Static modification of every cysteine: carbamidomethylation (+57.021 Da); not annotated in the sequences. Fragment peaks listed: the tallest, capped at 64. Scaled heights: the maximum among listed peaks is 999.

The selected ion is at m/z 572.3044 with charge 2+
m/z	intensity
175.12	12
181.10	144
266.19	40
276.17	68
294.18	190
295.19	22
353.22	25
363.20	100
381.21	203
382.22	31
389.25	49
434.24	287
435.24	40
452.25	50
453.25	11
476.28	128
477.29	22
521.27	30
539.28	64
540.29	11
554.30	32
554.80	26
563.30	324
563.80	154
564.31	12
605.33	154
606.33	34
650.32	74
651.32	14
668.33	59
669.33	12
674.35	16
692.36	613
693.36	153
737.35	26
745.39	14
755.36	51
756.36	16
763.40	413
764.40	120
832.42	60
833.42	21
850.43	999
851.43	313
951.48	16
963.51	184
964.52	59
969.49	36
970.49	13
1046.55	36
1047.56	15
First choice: RHTGERPYK
Est. probability: 0.40
Also possible: VLLMPNGPM[Oxidation]R - 0.10
Measured neutral mass: 1142.594 Da
Ions assigned, assuming the first: 266.19 = a2, 276.17 = b2-H2O, 294.18 = b2, 389.25 = y3-H2O, 434.24 = b4-H2O, 452.25 = b4, 453.25 = b4 M+1, 674.35 = y5-H2O, 692.36 = y5, 693.36 = y5 M+1, 737.35 = b6, 832.42 = y7-H2O, 850.43 = y7, 851.43 = y7 M+1

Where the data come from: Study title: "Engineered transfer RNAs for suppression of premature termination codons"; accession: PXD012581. The study covers Escherichia coli and Homo sapiens. Conditions of this sample: strain: HEK293; material: affinity-purified histidinol dehydrogenase protein (gel band). The peptides come from proteins digested with trypsin. For these measurements the instrument was Orbitrap Fusion Lumos. Fragment masses are of low resolution, good to about 0.5 m/z.